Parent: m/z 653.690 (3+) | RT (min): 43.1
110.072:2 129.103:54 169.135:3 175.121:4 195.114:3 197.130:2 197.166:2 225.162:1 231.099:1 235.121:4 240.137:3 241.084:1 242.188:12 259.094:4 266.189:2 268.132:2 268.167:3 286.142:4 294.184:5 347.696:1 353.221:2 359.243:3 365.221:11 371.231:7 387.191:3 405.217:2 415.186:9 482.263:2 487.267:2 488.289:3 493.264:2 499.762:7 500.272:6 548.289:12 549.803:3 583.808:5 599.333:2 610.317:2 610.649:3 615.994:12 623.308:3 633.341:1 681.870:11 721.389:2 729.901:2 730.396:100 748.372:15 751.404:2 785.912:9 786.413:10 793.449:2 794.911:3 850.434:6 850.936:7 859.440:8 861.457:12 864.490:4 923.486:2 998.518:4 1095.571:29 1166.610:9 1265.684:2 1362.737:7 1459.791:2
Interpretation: IKEEPPVAPHLMEQ(deam)LAR - almost certain
Modifications: deamidation on Q14
Theoretical neutral mass: 1958.0295 Da
Intensity explained: 80%
Backbone bonds with an ion: 14 of 16
Protein match: Kelch domain-containing protein 9 (KLHDC9, Q8NEP7)
Location: 228-244
Species: Homo sapiens
Annotation:
175.121: y1
359.243: y3
488.289: y4
748.372: y6
861.457: y7
998.518: y8
499.762: y8²⁺
1095.571: y9
548.289: y9²⁺
1166.610: y10
583.808: y10²⁺
1265.684: y11
633.341: y11²⁺
1362.737: y12
681.870: y12²⁺
1459.791: y13
730.396: y13²⁺
794.911: y14²⁺
859.440: y15²⁺
923.486: y16²⁺
615.994: y16³⁺
242.188: b2
371.231: b3
500.272: b4
347.696: b6²⁺
793.449: b7
864.490: b8
549.803: b10²⁺
721.389: y13-H2O²⁺
785.912: y14-H2O²⁺
850.434: y15-H2O²⁺
225.162: b2-NH3
353.221: b3-H2O
482.263: b4-H2O
169.135: internal-PV-CO
195.114: internal-PP
197.130: internal-PV
231.099: internal-EE-CO
235.121: internal-PH
241.084: internal-EE-H2O
259.094: internal-EE
268.167: internal-PVA
294.184: internal-PPV
365.221: internal-PPVA
387.191: internal-KEE
599.333: internal-PPVAPH
110.072: H immonium
786.413: y14-H2O²⁺ 13C
850.936: y15-H2O²⁺ 13C

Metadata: Sampled organism(s): Homo sapiens. Digestion enzyme: trypsin. Tandem mass spectra were obtained by HCD.